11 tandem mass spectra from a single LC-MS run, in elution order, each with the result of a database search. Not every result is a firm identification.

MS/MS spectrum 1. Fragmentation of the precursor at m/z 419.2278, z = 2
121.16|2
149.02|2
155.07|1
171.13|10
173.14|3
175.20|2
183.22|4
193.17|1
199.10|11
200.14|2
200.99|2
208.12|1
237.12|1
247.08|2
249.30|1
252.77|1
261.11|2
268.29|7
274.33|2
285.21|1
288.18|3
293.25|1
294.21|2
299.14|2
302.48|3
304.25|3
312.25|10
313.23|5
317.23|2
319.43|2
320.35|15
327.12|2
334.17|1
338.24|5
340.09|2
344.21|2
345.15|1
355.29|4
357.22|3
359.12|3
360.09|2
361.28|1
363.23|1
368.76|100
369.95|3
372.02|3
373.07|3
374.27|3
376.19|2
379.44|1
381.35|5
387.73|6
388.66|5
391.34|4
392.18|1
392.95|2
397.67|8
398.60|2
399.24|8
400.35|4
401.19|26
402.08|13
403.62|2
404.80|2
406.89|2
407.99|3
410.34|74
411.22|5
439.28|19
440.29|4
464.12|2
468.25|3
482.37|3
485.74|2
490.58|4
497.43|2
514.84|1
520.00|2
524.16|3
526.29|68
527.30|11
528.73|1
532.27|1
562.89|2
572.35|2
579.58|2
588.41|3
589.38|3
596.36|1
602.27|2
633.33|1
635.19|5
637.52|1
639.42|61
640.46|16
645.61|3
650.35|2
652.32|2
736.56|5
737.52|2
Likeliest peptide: TPISTYR
Confidence: confident
Precursor mass error: +2.2 ppm
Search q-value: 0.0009
Neutral mass: 836.441 Da
Order not fixed by the main ion series: Y6-R7
Assigned peaks:
368.76	y6^2
410.34	precursor-H2O^2
526.29	y4
639.42	y5
439.28	y3
640.46	y5 13C
320.35	y5^2
527.30	y4 13C
199.10	b2
171.13	a2
312.25	b3
399.24	b4
338.24	y2
381.35	b4-H2O
440.29	y3 13C
482.37	b5-H2O
294.21	b3-H2O

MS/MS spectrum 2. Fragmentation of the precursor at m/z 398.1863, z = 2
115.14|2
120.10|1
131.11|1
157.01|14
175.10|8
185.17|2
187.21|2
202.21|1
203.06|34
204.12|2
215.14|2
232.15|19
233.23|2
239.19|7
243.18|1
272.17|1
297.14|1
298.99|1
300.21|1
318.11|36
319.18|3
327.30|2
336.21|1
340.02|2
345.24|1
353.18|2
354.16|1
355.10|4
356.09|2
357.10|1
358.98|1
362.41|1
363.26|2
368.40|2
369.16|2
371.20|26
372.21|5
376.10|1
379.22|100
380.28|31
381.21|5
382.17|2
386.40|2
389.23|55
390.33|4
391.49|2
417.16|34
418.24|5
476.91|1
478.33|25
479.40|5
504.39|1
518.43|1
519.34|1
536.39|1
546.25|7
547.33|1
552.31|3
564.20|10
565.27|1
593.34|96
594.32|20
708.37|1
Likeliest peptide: SDDVFGR
Confidence: confident
Precursor mass error: +2.7 ppm
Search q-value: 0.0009
Neutral mass: 794.358 Da
Order not fixed by the main ion series: S1-D2, G6-R7
Assigned peaks:
379.22	y3
593.34	y5
389.23	precursor-H2O^2
318.11	b3
417.16	b4
203.06	b2
380.28	y3 13C
478.33	y4
594.32	y5 13C
232.15	y2
157.01	y1-H2O
564.20	b5
546.25	b5-H2O
418.24	b4 13C
479.40	y4 13C
565.27	b5 13C
547.33	b5-H2O 13C

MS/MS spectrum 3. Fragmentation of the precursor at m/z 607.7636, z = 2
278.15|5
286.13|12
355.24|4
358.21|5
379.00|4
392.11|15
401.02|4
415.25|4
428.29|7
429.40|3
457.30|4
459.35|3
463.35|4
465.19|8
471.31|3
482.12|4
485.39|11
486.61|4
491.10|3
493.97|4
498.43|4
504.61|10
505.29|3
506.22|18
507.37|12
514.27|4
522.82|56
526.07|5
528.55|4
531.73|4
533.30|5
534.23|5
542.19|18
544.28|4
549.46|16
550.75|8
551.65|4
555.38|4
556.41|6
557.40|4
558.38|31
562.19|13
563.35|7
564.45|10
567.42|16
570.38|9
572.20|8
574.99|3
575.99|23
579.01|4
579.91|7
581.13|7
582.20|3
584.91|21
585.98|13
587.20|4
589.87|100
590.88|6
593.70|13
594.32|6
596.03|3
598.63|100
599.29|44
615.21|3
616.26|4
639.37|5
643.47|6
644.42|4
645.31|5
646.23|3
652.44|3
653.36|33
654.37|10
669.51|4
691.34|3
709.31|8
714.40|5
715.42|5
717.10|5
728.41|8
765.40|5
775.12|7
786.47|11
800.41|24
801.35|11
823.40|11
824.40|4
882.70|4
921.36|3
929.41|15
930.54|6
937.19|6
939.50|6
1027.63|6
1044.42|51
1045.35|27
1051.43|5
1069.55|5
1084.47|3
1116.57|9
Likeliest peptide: VADEM[Oxidation]FNNMK
Confidence: confident
Precursor mass error: +1.6 ppm
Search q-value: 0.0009
Neutral mass: 1213.513 Da
Order not fixed by the main ion series: M9-K10
Assigned peaks:
598.63	precursor-H2O^2
522.82	y8^2
1044.42	y8
653.36	y5
558.38	y9^2
1045.35	y8 13C
800.41	y6
506.22	y4
392.11	y3
929.41	y7
562.19	b5
286.13	b3
823.40	b7
801.35	y6 13C
654.37	y5 13C
709.31	b6
930.54	y7 13C
278.15	y2
1051.43	b9-NH3
415.25	b4
544.28	b5-H2O
824.40	b7 13C
691.34	b6-H2O

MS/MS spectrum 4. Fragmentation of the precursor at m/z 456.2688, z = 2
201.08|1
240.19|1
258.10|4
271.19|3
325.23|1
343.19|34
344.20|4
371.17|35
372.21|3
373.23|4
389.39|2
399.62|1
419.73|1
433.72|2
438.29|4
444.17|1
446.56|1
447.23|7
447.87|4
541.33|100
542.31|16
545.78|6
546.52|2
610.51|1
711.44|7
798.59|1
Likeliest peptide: LSGIPTAPR
Confidence: confident
Precursor mass error: -0.6 ppm
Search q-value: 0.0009
Neutral mass: 910.523 Da
Order not fixed by the main ion series: L1-S2, P5-T6, A7-R9
Assigned peaks:
541.33	y5
371.17	b4
343.19	y3
542.31	y5 13C
447.23	precursor-H2O^2
711.44	y7
258.10	b3
372.21	b4 13C
271.19	y5^2
201.08	b2

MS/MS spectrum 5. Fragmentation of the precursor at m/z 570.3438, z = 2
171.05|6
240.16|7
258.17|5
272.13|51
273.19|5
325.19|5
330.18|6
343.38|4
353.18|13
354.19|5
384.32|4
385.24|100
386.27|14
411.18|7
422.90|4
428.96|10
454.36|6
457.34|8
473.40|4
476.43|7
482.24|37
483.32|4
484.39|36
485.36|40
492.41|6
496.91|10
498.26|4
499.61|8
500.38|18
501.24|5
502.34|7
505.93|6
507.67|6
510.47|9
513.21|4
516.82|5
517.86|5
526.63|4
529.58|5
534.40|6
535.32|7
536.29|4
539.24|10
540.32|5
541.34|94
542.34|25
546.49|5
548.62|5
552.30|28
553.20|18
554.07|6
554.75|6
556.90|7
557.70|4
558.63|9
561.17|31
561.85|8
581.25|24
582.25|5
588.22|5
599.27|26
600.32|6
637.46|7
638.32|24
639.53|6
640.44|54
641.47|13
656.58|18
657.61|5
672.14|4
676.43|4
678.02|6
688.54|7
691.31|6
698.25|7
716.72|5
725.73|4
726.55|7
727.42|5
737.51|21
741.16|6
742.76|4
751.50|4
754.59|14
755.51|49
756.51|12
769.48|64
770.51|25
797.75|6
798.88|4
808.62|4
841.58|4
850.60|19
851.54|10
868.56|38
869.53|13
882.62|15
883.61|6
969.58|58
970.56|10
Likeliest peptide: AVTVEVGVLPR
Confidence: confident
Precursor mass error: +1.8 ppm
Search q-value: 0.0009
Neutral mass: 1138.673 Da
Order not fixed by the main ion series: A1-V2, L9-R11
Assigned peaks:
385.24	y3
541.34	y5
769.48	y7
969.58	y9
640.44	y6
272.13	y2 or b3
755.51	b8
485.36	y9^2
868.56	y8
482.24	b5-H2O
484.39	y4
561.17	precursor-H2O^2
599.27	b6
770.51	y7 13C
542.34	y5 13C
638.32	b7-H2O
737.51	b8-H2O
850.60	b9-H2O or y8-H2O
500.38	b5
386.27	y3 13C
641.47	y6 13C
869.53	y8 13C
353.18	b4-H2O
756.51	b8 13C
970.56	y9 13C
171.05	b2
600.32	b6 13C
501.24	b5 13C
483.32	b5-H2O 13C
751.50	y7-H2O

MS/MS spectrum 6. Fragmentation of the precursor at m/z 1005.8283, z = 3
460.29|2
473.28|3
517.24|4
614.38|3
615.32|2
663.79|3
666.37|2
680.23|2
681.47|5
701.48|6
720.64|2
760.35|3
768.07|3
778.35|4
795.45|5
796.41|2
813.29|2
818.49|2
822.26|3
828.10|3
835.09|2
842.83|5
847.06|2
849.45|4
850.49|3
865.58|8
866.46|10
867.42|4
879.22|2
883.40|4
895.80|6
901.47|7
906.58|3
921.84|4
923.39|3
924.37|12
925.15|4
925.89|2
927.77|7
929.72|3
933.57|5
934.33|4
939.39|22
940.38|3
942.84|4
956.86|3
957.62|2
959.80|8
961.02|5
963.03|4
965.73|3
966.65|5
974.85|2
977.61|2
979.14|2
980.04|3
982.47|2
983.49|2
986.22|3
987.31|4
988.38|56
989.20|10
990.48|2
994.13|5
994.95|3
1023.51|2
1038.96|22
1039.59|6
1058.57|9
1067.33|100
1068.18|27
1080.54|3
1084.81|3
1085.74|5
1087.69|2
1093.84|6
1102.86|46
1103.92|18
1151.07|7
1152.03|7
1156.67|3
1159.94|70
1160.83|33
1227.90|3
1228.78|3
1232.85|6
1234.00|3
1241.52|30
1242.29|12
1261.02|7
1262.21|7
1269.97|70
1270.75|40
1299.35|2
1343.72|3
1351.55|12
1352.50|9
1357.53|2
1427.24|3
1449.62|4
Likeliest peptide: EANYGYNAGTGAYEDLVAAGVIDPTKVTR
Confidence: confident
Precursor mass error: +0.3 ppm
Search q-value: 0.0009
Neutral mass: 3014.463 Da
Order not fixed by the main ion series: E1-A2, Y13-A18, G20-D23, P24-R29
Assigned peaks:
1067.33	y21^2
1159.94	y23^2
1269.97	y25^2
988.38	y19^2
1102.86	y22^2
1241.52	y24^2
1038.96	y20^2
939.39	y27^3
1351.55	y26^2
924.37	y17^2
866.46	b8-NH3
959.80	y18^2
701.48	y6
1085.74	y10
867.42	b8-NH3 13C
883.40	b8
1156.67	y11

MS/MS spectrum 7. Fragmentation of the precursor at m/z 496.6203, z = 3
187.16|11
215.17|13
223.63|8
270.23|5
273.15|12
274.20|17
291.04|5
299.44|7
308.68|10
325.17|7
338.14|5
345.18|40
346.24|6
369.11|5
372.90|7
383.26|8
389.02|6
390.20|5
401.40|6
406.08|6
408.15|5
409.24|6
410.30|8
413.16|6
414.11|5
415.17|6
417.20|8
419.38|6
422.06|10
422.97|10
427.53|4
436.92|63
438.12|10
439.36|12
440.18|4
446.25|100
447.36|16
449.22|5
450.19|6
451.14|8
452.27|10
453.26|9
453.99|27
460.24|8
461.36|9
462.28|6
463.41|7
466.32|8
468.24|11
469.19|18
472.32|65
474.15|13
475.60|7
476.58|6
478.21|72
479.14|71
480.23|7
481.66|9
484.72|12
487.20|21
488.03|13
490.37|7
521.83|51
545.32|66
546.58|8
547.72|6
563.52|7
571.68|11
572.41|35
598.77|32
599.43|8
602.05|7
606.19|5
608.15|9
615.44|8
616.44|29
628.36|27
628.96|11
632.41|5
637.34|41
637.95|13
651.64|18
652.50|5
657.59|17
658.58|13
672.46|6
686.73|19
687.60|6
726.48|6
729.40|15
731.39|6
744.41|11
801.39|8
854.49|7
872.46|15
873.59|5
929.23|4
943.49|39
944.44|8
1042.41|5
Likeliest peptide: TLLSSIEGAAVTAVR
Confidence: confident
Precursor mass error: +2.4 ppm
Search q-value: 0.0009
Neutral mass: 1486.839 Da
Order not fixed by the main ion series: T1-L2, L3-S4, S5-I6, E7-G8
Assigned peaks:
446.25	y4
545.32	y5
472.32	b10^2
436.92	b9^2
521.83	b11^2
637.34	y13^2
345.18	y3
943.49	b10
572.41	b12^2
598.77	b13-H2O^2
616.44	y6
628.36	y13-H2O^2
274.20	y2
657.59	b14^2
447.36	y4 13C
872.46	b9
215.17	b2
273.15	y5^2
744.41	y8 or b7
187.16	a2
608.15	b13^2
615.44	b6
223.63	y4^2
801.39	b8
944.44	b10 13C
854.49	b9-H2O
415.17	b4

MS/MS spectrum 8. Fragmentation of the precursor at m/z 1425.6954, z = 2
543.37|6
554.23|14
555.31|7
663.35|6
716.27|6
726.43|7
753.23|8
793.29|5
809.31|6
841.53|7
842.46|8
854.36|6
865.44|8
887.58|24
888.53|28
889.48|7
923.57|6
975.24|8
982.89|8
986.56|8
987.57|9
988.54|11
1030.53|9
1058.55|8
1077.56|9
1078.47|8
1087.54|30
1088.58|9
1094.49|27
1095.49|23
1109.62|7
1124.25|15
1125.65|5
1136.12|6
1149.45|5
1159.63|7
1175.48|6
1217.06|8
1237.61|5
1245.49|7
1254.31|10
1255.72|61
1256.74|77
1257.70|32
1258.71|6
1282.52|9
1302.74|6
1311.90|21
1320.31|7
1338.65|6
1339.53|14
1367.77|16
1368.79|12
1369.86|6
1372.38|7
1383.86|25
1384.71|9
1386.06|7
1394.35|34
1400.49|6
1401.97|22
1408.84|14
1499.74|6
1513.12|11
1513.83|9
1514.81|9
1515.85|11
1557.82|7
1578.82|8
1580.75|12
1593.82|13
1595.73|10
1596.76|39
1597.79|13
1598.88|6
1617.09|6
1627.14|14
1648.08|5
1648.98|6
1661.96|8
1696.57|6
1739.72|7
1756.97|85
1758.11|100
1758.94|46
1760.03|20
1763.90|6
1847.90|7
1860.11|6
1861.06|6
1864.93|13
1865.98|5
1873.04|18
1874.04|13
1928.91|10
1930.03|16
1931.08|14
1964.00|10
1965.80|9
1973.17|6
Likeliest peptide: TQLYDGMLGDPFEQPATVGYIYMLK
Confidence: fairly confident
Precursor mass error: +3.7 ppm
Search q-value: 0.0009
Neutral mass: 2849.376 Da
Order not fixed by the main ion series: T1-M7, G9-D10, P11-F12, P15-A16, G19-I21, Y22-K25
Assigned peaks:
1758.11	y15 13C
1756.97	y15
1255.72	y11
1087.54	y9
1094.49	b10
1383.86	y12
887.58	y7
1095.49	b10 13C
554.23	y4
1864.93	b17
1595.73	b14
1928.91	y17
1964.00	b18
1384.71	y12 13C
1088.58	y9 13C
1077.56	b10-NH3
986.56	y8
1578.82	b14-NH3
1847.90	b17-NH3
1338.65	b12
809.31	b7
1763.90	b16
1865.98	b17 13C

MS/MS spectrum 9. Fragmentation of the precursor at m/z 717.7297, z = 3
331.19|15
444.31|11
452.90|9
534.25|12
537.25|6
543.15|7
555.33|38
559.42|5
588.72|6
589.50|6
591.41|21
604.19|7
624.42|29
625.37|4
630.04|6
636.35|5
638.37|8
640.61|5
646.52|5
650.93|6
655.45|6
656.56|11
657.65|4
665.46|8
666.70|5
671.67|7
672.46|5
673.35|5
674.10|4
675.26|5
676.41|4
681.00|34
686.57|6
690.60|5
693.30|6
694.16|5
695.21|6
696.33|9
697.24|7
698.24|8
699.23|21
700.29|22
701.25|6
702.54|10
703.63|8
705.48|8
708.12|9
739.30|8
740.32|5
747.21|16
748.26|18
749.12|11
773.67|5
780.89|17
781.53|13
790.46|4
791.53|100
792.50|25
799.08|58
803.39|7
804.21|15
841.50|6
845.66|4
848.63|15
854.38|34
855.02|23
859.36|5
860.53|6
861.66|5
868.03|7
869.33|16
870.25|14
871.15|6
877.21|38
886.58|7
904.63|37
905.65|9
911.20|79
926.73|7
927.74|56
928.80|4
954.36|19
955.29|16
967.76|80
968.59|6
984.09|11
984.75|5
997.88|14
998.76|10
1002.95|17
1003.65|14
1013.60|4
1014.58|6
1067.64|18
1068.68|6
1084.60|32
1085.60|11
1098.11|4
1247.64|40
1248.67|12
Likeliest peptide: ALITGVTGQDGAYLAEFLLAK
Confidence: confident
Precursor mass error: +2.3 ppm
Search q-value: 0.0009
Neutral mass: 2150.167 Da
Order not fixed by the main ion series: A1-L2, T7-Q9, D10-G11, A15-E16
Assigned peaks:
791.53	y7
967.76	b19^2
911.20	b18^2
799.08	y15^2
927.74	y18^2
1247.64	b13
877.21	y17^2
555.33	b6
904.63	y8
681.00	b14^2
854.38	b17^2
1084.60	b12
624.42	b13^2
792.50	y7 13C
591.41	y5
1067.64	y9
1002.95	b20^2
780.89	b16^2
331.19	y3
848.63	y16^2
1248.67	b13 13C
444.31	y4
1085.60	b12 13C
984.09	y19^2
702.54	y6-H2O
452.90	y8^2
905.65	y8 13C
638.37	b7-H2O
886.58	y8-H2O
1068.68	y9 13C
841.50	b9
1013.60	b11

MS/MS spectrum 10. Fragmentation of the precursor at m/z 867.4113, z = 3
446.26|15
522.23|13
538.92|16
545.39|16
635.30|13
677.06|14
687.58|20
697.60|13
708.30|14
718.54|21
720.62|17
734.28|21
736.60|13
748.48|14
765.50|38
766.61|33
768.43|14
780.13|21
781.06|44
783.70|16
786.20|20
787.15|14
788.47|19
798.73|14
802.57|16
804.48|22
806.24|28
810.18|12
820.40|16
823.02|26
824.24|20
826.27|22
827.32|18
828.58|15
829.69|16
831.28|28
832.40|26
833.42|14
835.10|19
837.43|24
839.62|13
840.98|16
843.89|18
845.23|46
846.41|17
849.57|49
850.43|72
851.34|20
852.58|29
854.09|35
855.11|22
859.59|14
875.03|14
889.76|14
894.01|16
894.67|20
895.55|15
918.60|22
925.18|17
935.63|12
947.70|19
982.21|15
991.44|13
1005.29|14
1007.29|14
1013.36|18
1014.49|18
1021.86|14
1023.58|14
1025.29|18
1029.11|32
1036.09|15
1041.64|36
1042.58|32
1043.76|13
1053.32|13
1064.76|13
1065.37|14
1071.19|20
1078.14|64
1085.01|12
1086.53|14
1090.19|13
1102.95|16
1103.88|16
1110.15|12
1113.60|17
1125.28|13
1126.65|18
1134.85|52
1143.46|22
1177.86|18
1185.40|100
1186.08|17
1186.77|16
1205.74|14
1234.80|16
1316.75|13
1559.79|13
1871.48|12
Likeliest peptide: VMEM[Oxidation]LSEHTLEGWFEGYVLTGR
Confidence: leaning
Lower-ranked matches: VM[Oxidation]EMLSEHTLEGWFEGYVLTGR (doubtful)
Neutral mass: 2599.212 Da
Assigned peaks (best match):
1185.40	b20^2 or y20^2
1078.14	b18^2
1134.85	b19^2
765.50	y7
1041.64	y9
854.09	b14^2
918.60	b15^2
894.67	y8
687.58	b12^2
947.70	y16^2
545.39	y5
446.26	y4
895.55	y8 13C
1023.58	y9-H2O
708.30	y6
991.44	y17^2
1559.79	b13
1316.75	b11

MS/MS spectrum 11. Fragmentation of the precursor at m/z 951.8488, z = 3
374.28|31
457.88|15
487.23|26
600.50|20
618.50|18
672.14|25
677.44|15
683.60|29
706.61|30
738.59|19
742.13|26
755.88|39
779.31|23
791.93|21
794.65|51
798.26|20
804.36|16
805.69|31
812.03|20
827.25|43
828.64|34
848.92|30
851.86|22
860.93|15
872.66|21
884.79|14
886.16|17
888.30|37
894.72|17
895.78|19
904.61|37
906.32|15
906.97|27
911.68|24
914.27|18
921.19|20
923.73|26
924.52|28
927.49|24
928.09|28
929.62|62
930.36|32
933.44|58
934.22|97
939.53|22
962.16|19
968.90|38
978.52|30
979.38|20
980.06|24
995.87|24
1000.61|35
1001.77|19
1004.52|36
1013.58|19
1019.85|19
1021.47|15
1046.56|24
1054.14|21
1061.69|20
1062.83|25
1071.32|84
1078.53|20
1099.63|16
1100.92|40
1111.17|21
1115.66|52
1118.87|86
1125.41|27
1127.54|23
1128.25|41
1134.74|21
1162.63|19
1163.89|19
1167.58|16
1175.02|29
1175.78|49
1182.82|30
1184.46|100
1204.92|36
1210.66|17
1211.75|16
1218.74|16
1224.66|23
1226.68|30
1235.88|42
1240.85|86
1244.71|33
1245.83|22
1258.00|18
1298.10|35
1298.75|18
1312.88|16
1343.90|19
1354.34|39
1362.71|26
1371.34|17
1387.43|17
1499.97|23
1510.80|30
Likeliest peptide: IEGVLHEFQSITGVVEDATDIILNLK
Confidence: confident
Precursor mass error: +2.6 ppm
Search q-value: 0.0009
Neutral mass: 2852.525 Da
Order not fixed by the main ion series: I1-T12
Assigned peaks:
1184.46	b22^2
1240.85	b23^2
1071.32	b20^2
929.62	y8
1115.66	y10
755.88	b14^2
1354.34	b25^2
1000.61	y9
1298.10	b24^2
828.64	y7
1244.71	y11
805.69	b15^2
374.28	y3
706.61	b13^2
1226.68	y11-H2O
1510.80	b14
487.23	y4
927.49	b17^2
1127.54	b21^2
1499.97	y14
1245.83	y11 13C
600.50	y5
1013.58	b19^2
1343.90	y12
1001.77	y9 13C
860.93	b16-H2O^2

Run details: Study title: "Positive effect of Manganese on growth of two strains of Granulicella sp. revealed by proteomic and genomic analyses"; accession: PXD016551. The sample was taken from Granulicella sp. The study tests how manganese, the trace element that best enhanced growth, changes the cytosolic proteome of two Acidobacteria strains (Granulicella sp. 5B5 and WH15) isolated from decaying wood. Cultures grown in PSYL5 medium with MnCl2 or without trace elements were harvested at day 4 in triplicate, and protein lanes were cut into gel slices for LC-MS/MS. The sample was digested using trypsin. Acquisition: CID on LTQ Orbitrap Velos. Expect fragment mass errors of up to 0.5 m/z.